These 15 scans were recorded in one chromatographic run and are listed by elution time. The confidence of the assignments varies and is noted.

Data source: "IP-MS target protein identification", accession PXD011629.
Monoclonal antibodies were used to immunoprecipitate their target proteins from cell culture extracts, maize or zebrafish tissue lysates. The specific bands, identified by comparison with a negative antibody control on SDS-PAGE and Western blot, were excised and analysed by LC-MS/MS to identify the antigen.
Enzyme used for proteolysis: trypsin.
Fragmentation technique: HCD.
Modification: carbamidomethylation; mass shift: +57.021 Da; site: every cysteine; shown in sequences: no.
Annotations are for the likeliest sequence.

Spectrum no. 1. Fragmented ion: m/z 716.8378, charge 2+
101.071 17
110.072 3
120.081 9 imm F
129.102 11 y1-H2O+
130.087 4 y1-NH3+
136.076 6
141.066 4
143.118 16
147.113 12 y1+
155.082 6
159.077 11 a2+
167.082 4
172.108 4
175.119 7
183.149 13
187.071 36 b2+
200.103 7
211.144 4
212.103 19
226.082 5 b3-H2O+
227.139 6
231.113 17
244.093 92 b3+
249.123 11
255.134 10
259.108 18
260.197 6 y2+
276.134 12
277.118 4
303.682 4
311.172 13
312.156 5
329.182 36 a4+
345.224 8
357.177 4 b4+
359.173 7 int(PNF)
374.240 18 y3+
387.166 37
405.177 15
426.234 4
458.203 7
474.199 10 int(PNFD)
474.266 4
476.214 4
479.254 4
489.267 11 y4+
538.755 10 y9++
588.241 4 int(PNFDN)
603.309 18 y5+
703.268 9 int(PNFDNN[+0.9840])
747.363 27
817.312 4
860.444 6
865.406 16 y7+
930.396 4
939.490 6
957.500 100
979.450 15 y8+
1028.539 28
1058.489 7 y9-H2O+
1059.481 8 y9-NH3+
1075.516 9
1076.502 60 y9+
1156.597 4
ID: GEGLPNFDNN[+0.9840]NIK, 95%
Matched intensity: 47%

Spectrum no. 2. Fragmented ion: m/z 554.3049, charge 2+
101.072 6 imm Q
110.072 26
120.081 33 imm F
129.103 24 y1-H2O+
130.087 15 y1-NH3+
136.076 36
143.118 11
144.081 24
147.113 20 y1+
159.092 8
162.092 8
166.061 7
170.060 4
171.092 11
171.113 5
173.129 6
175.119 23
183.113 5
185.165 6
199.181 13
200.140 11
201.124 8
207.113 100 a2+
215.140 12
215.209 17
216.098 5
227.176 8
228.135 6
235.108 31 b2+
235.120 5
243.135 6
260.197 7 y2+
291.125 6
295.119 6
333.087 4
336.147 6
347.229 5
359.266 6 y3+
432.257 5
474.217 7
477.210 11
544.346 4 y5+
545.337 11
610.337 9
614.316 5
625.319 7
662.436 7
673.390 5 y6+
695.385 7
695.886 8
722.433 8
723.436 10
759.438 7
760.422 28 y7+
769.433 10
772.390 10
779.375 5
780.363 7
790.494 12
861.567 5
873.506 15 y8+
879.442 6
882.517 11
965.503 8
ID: SFLSQ[+0.9840]GQVLK, 80%; or SFLSQGQ[+0.9840]VLK, 20%

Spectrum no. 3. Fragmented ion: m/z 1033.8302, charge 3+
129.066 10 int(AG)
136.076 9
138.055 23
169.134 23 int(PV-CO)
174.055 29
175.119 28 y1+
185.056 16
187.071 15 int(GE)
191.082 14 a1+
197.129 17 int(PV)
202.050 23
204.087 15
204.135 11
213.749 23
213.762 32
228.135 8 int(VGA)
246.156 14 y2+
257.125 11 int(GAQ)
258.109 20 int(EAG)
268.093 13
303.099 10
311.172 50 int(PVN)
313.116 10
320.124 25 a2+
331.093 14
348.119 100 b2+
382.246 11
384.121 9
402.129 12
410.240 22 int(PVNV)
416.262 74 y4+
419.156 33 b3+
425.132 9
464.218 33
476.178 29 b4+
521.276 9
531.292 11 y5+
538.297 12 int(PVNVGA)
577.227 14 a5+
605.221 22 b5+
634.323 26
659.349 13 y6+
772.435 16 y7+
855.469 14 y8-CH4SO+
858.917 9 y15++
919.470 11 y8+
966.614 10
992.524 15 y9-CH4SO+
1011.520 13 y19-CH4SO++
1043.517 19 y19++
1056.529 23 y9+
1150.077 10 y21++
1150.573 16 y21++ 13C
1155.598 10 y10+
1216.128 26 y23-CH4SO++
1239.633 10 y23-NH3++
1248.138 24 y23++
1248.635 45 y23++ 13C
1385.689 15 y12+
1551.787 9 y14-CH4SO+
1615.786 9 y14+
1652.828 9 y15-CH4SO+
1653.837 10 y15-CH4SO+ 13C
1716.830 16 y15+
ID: W[+31.9898]EAGEPVNVGAQLTTETEVHM[+15.9949]LQDGIAR, 90%
Matched intensity: 72%

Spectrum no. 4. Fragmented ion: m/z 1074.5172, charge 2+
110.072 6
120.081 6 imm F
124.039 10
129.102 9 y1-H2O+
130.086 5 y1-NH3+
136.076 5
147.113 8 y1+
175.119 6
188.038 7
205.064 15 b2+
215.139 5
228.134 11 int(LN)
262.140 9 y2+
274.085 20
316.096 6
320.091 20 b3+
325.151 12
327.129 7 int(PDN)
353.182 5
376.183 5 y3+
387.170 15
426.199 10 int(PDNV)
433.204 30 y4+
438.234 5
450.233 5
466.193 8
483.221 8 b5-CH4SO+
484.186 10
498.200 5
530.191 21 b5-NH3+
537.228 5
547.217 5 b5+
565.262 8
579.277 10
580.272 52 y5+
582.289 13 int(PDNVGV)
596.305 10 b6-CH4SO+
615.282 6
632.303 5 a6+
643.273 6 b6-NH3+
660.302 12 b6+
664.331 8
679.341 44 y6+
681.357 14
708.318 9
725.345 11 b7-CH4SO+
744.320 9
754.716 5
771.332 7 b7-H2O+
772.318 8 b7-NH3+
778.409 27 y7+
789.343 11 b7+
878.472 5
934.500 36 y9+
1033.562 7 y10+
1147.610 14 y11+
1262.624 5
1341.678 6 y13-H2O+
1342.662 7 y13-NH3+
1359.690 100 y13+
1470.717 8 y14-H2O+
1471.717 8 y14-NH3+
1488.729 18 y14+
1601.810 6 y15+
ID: GM[+15.9949]S[+27.9949]LNLEPDNVGVVVFGNDK, 50%

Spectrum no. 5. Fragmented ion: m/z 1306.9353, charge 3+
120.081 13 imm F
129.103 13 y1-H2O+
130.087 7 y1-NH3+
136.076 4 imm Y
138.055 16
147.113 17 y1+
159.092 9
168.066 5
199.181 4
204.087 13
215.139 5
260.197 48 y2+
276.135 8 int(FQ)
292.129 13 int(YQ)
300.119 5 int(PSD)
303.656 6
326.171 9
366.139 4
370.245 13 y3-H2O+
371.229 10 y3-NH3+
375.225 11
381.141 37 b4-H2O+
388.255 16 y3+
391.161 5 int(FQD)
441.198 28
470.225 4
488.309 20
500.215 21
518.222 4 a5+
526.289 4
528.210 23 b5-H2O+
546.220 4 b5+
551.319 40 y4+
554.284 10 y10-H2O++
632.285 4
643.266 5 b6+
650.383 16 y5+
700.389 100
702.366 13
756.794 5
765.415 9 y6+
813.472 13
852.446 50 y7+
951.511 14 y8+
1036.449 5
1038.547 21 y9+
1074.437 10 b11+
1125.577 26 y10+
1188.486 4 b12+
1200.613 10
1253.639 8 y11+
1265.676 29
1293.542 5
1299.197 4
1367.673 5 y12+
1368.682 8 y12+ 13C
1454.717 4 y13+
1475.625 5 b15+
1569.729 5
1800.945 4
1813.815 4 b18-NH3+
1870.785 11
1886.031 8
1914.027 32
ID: EPN[+0.9840]GFPSDASANSSLLLEFQDENSNQSSVSDVYQLK at M+1, 90%
Matched intensity: 54%

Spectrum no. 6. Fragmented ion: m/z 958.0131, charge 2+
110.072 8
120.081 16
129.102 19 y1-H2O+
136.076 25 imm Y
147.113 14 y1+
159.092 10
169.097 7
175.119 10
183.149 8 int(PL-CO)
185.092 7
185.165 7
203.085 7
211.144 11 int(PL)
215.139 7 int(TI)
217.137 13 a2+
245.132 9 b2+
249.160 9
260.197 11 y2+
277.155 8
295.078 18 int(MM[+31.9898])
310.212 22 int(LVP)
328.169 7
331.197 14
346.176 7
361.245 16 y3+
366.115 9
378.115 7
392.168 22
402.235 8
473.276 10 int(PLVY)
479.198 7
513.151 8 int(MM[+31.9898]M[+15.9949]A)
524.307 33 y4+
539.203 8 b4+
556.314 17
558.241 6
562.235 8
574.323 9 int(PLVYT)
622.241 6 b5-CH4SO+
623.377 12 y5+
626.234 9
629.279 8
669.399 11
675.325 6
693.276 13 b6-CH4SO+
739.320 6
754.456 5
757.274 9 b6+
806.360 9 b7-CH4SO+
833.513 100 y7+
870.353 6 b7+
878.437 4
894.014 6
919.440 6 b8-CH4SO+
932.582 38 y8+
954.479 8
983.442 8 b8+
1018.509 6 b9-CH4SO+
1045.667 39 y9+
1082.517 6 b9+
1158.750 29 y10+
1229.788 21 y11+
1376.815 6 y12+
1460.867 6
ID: MLMM[+31.9898]M[+15.9949]ALLVPLVYTIK, 65%; or MLM[+31.9898]MM[+15.9949]ALLVPLVYTIK, 20%

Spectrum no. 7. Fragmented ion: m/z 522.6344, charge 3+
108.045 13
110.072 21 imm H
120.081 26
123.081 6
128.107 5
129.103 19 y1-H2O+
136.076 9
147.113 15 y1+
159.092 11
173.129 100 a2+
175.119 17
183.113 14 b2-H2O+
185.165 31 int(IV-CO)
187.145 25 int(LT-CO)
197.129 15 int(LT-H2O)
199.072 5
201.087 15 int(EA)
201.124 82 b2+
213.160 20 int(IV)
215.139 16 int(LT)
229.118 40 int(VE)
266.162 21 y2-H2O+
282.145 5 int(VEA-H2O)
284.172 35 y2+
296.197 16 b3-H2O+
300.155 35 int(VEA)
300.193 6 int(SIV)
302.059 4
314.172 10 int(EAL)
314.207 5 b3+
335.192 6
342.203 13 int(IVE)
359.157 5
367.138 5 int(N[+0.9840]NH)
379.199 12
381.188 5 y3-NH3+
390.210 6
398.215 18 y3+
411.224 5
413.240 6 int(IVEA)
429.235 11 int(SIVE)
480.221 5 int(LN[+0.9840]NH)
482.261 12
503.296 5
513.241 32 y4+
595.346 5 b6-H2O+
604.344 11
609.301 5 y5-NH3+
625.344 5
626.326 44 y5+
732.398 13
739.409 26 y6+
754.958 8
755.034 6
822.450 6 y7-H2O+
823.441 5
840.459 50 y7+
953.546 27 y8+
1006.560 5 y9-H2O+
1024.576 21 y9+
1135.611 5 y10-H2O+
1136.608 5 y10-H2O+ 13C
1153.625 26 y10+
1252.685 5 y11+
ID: ISIVEALTLLN[+0.9840]NHK, 90%; or ISIVEALTLLNN[+0.9840]HK, 5%
Matched intensity: 82%

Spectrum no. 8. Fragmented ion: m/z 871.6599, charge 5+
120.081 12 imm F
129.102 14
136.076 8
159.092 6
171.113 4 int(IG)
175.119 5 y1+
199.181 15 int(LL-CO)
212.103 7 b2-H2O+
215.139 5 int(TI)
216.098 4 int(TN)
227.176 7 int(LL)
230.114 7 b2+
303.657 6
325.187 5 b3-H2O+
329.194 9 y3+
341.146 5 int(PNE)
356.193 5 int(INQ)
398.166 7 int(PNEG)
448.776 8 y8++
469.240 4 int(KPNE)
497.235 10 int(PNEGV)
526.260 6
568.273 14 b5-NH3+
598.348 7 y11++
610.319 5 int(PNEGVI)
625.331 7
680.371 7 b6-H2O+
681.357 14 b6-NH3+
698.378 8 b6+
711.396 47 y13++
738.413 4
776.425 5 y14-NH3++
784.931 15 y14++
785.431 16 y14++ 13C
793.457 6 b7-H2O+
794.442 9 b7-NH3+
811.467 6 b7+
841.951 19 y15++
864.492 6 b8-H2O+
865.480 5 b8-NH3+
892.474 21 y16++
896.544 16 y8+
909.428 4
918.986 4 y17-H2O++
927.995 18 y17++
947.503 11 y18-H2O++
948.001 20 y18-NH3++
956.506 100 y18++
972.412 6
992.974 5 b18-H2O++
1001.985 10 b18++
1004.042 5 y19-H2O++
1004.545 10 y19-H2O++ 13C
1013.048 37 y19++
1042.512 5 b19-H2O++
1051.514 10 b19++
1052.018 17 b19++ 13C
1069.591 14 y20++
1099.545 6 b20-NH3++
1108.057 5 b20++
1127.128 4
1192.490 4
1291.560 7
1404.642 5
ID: QTINQLLAEM[+15.9949]DGFKPNEGVIIIGATNFPEALDNALIRPGR at M+2, 85%
Matched intensity: 88%

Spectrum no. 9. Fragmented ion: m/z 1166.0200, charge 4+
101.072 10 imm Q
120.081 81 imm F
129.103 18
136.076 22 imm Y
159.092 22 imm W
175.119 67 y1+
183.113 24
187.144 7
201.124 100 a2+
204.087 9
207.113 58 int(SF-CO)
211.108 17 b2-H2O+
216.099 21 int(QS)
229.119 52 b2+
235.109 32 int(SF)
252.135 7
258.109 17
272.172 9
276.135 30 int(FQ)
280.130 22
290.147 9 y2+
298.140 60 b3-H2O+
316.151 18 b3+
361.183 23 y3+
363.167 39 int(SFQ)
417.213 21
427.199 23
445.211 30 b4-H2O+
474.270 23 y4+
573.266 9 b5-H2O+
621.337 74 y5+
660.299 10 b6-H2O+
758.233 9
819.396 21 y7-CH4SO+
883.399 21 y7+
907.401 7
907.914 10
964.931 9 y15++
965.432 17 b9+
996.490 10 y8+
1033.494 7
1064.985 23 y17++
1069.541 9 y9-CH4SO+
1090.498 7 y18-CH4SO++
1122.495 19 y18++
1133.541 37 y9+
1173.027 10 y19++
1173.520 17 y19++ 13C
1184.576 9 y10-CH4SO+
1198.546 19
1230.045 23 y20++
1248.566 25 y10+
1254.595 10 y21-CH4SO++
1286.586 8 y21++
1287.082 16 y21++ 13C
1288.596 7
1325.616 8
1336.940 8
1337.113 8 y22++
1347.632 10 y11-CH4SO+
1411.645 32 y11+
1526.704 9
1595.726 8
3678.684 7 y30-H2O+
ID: EVSFQSTGESEWKDTNYTLNTDSLDW[+31.9898]ALYDHLM[+15.9949]DFLADR, 85%
Matched intensity: 82%

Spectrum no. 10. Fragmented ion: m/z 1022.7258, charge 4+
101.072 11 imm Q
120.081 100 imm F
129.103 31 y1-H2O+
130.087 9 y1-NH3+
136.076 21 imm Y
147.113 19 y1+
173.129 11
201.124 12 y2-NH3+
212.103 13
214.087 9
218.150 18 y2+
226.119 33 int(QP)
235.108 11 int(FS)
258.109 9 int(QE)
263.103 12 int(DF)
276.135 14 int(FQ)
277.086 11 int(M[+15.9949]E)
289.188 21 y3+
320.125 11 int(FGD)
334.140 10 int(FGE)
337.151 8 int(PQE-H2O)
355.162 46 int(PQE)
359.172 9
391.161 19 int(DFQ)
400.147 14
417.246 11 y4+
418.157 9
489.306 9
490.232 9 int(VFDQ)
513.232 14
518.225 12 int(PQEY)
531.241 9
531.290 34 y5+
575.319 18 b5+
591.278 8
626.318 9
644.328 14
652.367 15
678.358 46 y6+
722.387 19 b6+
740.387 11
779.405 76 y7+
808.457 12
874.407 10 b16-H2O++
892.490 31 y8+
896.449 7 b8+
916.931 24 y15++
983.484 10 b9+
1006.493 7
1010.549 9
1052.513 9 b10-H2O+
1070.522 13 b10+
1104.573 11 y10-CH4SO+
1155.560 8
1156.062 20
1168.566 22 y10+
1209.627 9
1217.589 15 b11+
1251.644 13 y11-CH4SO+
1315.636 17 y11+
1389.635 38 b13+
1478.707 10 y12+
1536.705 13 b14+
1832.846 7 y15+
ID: KIFGEFSSSSFGDFQTVFDQPQEYFM[+15.9949]ELTFNQAAK at M+1, 98%
Matched intensity: 80%

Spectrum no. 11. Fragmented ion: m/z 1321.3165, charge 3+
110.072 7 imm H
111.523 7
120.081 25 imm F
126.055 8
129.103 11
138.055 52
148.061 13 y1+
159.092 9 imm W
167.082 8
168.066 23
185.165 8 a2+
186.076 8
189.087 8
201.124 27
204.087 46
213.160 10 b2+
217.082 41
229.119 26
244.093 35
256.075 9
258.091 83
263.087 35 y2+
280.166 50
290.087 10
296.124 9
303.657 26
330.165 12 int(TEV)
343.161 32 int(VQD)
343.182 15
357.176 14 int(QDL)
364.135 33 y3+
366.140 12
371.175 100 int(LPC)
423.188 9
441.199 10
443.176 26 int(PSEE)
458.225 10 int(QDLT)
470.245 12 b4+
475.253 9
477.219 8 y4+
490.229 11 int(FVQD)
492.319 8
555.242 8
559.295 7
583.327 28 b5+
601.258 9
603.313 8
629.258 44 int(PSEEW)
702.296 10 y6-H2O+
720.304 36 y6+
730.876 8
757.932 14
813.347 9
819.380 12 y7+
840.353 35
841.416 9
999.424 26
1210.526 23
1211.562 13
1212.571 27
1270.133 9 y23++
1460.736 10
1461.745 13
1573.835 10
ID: VLPCIPSEEWPNPPTLQEAGLSHTEVLFVQDLTDE at M+1, 90%
Matched intensity: 39%

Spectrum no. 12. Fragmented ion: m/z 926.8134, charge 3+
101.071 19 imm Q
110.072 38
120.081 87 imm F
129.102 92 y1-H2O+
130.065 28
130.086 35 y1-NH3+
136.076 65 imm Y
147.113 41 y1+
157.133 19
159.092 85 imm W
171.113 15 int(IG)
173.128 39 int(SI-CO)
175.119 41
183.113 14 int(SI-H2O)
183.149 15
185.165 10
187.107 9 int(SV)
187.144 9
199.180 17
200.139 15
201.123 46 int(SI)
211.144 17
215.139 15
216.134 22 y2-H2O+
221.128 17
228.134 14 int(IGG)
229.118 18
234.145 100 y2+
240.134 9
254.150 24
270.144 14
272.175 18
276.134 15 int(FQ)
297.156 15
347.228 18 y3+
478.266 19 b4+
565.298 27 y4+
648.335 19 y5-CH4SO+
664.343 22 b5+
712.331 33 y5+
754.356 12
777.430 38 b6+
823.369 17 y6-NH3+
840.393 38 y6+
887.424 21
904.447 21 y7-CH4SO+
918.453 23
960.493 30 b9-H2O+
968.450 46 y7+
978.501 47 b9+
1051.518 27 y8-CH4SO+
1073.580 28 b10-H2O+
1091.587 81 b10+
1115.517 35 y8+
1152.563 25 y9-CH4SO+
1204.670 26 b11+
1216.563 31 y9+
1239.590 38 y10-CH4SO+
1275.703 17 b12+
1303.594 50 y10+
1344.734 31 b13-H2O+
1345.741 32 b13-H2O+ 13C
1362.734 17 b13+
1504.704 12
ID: KYSVWIGGSILASLSTFQQM[+15.9949]W[+31.9898]ISK, 90%
Matched intensity: 79%

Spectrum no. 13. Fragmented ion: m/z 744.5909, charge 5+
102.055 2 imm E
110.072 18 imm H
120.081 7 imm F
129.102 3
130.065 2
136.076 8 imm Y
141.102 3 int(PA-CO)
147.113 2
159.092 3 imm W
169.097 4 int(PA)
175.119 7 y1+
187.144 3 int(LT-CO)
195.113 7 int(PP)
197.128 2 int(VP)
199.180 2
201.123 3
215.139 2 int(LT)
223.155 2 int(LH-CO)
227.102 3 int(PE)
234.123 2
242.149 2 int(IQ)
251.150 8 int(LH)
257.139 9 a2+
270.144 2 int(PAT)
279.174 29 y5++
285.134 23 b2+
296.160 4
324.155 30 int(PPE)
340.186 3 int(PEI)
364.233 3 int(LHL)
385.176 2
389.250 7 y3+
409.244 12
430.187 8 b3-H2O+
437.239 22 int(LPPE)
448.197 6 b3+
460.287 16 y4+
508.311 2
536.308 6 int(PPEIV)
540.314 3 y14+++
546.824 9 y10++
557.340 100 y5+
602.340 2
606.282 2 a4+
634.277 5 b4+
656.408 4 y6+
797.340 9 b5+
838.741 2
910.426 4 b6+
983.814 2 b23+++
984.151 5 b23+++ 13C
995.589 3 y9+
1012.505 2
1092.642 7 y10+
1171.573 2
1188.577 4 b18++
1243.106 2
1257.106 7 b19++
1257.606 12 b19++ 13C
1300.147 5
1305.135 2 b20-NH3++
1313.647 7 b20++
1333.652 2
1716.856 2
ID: HFYWYLTNEGIQYLRDYLHLPPEIVPATLR at M+1, 99%
Matched intensity: 89%

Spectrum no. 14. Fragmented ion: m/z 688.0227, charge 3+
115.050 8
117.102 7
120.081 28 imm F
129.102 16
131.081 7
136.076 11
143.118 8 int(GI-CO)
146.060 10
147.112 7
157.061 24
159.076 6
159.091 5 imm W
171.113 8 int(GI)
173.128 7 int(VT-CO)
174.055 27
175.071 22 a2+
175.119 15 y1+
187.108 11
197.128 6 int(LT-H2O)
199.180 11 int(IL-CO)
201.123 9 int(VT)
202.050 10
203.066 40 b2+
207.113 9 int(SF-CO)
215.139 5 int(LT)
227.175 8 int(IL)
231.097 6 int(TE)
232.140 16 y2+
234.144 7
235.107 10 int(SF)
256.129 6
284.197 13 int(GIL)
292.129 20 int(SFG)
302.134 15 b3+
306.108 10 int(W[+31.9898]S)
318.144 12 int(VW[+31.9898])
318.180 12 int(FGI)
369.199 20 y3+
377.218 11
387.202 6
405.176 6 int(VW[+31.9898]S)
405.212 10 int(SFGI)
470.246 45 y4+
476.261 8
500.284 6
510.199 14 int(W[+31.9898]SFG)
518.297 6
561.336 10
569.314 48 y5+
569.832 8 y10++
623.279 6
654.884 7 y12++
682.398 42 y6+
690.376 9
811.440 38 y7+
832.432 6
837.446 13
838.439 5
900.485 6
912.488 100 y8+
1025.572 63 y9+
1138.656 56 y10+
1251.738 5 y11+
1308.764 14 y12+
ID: SDVW[+31.9898]SFGILLTEIVTHGR, 85%
Matched intensity: 76%

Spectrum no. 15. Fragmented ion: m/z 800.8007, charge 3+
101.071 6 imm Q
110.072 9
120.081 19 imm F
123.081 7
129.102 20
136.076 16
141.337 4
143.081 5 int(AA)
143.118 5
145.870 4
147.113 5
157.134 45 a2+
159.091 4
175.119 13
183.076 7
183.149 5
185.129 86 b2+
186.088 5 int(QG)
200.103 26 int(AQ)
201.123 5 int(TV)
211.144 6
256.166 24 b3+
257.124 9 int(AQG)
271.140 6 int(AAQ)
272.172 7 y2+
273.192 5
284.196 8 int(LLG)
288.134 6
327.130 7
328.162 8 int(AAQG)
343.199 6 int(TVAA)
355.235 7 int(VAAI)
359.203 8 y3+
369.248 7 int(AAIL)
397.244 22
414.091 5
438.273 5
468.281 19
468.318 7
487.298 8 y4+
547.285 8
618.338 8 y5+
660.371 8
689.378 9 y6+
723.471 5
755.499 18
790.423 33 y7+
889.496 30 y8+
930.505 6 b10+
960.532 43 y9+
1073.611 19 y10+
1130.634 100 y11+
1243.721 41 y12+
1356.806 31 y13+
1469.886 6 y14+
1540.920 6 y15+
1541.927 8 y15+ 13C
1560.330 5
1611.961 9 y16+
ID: IAAQGFTVAAILLGLAVTAMKSRP at M+1, 99%
Matched intensity: 74%